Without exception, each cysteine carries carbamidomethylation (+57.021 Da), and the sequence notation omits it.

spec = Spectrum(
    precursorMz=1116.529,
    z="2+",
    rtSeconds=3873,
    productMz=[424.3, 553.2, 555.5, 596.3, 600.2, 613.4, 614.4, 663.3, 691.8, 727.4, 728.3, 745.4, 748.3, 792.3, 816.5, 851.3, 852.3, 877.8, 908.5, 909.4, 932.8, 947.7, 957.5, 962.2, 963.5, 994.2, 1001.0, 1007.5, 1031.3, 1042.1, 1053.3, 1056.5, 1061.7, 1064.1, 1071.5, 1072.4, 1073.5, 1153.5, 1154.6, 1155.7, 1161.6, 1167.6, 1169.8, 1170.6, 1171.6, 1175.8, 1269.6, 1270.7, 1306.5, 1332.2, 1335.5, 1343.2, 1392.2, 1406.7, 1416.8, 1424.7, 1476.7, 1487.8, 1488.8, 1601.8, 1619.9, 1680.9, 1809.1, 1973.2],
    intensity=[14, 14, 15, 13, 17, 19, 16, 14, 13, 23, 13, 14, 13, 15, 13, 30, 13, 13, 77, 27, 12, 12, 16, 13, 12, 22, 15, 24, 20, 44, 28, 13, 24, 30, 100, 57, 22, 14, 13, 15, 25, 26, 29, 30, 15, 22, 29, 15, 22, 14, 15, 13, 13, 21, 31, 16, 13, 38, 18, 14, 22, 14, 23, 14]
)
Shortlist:
1. SGDTLSAIAM(ox)VVYGNANQYNK	confident
PTMs: oxidation on M10 | Theoretical neutral mass: 2231.0528 Da | Explained intensity: 47% | Neutral mass: 2231.043 Da | Stretches of unproven order: S1-I8, N15-N17, Y19-K21
Peak identities:
424.3 → y3
851.3 → y7
908.5 → y8
1071.5 → y9
1170.6 → y10
1269.6 → y11
1416.8 → y12
1487.8 → y13
745.4 → b8
816.5 → b9
963.5 → b10
1161.6 → b12
1680.9 → b17
1153.5 → y10-NH3
1064.1 → y20-H2O^2+
727.4 → b8-H2O
728.3 → b8-H2O isotope
852.3 → y7 isotope
909.4 → y8 isotope
1072.4 → y9 isotope
1171.6 → y10 isotope
1270.7 → y11 isotope
1488.8 → y13 isotope

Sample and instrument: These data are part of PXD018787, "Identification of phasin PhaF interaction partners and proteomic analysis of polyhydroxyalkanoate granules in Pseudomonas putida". Biological source: Pseudomonas putida KT2440. The sample: strain: KT2440; material: PHA granules; medium: M63 nitrogen-limited minimal medium with 15 mM sodium octanoate; time: 24 hours; extract: sucrose gradient granule isolation. Enzyme: trypsin. Spectra were recorded on LTQ Orbitrap Velos using CID fragmentation. MS2 resolution: low (0.5 m/z tolerance).